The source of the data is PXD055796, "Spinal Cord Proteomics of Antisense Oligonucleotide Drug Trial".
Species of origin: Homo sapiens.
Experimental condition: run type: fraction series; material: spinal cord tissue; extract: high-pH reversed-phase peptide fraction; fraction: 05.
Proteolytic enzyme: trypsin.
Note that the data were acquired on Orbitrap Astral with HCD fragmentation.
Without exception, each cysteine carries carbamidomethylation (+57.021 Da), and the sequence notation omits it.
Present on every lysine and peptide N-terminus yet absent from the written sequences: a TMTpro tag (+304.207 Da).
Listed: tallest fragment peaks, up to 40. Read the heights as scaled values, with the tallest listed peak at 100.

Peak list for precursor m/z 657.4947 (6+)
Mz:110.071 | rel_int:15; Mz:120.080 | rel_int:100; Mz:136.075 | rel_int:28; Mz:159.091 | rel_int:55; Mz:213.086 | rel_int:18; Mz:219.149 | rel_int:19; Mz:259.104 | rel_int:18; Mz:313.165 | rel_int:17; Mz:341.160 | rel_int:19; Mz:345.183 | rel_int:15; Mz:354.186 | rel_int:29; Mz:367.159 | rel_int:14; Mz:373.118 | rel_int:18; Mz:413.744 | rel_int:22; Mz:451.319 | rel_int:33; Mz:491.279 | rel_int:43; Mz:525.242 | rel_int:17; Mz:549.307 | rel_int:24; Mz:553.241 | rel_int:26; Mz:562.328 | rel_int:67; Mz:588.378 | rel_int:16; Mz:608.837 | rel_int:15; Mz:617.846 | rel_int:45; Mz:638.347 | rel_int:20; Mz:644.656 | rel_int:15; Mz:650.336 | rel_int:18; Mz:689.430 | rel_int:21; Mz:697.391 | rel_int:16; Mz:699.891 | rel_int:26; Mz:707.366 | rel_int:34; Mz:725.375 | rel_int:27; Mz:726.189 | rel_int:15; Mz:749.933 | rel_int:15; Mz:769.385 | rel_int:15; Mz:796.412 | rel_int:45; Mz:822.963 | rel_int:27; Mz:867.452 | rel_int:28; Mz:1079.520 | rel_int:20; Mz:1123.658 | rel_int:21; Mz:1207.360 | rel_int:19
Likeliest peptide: GEFSAAPDPGWPDCFNSGVFVFQPSLHTHK
Probability: 90%
PTMs: only the fixed ones | Elemental formula: C169[13C]14H261N41[15N]4O50S | Monoisotopic mass: 3938.9336 Da | Precursor mass error: -2.3 ppm | Cleavages seen: 13 of 29 | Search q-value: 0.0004 | From protein: Glycogenin-2 (GYG2, O15488) | Residues: 151-180 | Observed mass: 3938.925 Da | Order not shown by the fragments: G1-E2, P7-D8, P9-V19, F20-V21, F22-Q23, P24-L26
Matched peaks: 451.319 is y1, 588.378 is y2, 689.430 is y3, 413.744 is y4^2, 1123.658 is y7, 562.328 is y7^2, 699.891 is y9^2, 822.963 is y11^2, 491.279 is b2, 638.347 is b3, 725.375 is b4, 796.412 is b5, 867.452 is b6, 1079.520 is b8, 617.846 is y8-NH3^2, 707.366 is b4-H2O, 213.086 is int(PD), 259.104 is int(NSG), 341.160 is int(PGW), 367.159 is int(PDPG), 373.118 is int(PDC), 553.241 is int(PDPGW), 110.071 is imm. H, 120.080 is imm. F, 159.091 is imm. W